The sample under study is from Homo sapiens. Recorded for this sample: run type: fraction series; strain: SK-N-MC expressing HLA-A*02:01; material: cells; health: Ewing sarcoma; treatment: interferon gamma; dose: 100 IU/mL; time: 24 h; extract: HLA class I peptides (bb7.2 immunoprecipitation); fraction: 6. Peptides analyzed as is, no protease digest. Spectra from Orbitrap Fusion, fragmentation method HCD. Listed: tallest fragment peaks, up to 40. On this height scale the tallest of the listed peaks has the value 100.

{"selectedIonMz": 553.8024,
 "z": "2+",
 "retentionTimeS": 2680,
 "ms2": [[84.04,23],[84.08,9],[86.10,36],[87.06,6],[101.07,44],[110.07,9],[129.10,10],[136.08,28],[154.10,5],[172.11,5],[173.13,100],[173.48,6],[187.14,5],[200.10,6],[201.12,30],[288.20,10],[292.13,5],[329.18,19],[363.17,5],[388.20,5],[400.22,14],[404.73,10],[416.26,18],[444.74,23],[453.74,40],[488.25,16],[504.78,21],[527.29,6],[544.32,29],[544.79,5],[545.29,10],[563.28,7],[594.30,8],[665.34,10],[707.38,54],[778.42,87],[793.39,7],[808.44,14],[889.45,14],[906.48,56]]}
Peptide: SLQAYQQRL (prob. 99%)
Molecular formula: C48H79N15O15
Theoretical neutral mass: 1105.5880 Da
Error: +2.0 ppm
Intensity explained: 82%
Cleavages seen: 7 of 8
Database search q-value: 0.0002
Protein match: Histone acetyltransferase p300 (EP300, Q09472)
Species: Homo sapiens
Precursor neutral mass: 1105.590 Da
Ions assigned: 84.04 = Q-NH3 immonium, 86.10 = L/I immonium, 101.07 = Q immonium, 136.08 = Y immonium, 172.11 = QA-CO internal, 173.13 = a_2, 200.10 = QA internal, 201.12 = b_2, 288.20 = y_2, 292.13 = YQ internal, 329.18 = b_3, 363.17 = QAY internal, 400.22 = b_4, 416.26 = y_3, 453.74 = y_7++, 488.25 = b_8++, 527.29 = y_4-NH3, 544.32 = y_4, 544.79 = precursor-H2O++, 545.29 = precursor-NH3++, 563.28 = b_5, 707.38 = y_5, 778.42 = y_6, 889.45 = y_7-NH3, 906.48 = y_7